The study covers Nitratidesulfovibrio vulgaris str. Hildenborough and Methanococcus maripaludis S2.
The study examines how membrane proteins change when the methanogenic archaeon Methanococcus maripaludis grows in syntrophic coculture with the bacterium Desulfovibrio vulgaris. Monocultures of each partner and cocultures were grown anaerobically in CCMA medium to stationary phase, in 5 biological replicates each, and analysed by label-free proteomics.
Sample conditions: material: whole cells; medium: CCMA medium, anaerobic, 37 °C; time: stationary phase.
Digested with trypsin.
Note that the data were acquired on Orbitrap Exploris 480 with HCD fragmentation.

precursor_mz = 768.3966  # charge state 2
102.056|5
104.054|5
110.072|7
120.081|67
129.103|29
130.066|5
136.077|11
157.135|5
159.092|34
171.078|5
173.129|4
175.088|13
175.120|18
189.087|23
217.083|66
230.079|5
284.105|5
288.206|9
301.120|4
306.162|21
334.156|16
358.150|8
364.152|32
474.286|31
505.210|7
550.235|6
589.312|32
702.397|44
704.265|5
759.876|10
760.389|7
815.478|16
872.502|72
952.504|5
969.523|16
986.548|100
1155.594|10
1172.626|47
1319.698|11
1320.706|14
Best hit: SEFWNGLLDWIR
Est. probability: 90%
Mods: none | Formula: C73H102N18O19 | Calculated mass: 1534.7569 Da | Intensity explained: 86% | Bond coverage: 10 of 11 | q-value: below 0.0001 | Taxon: Nitratidesulfovibrio vulgaris
Interpreted peaks:
- imm. E, 102.06
- imm. F, 120.08
- imm. W, 159.09
- y1+, 175.12
- a2+, 189.09
- b2+, 217.08
- y2+, 288.21
- internal FW-CO, 306.16
- internal FW, 334.16
- internal WNG, 358.15
- b3+, 364.15
- y3+, 474.29
- b4+, 550.24
- y4+, 589.31
- y5+, 702.40
- b6-NH3+, 704.27
- prec-NH3++, 759.88
- y6+, 815.48
- y7+, 872.50
- y8-NH3+, 969.52
- y8+, 986.55
- y9-NH3+, 1155.59
- y9+, 1172.63
- y10+, 1319.70
- y10+ isotope, 1320.71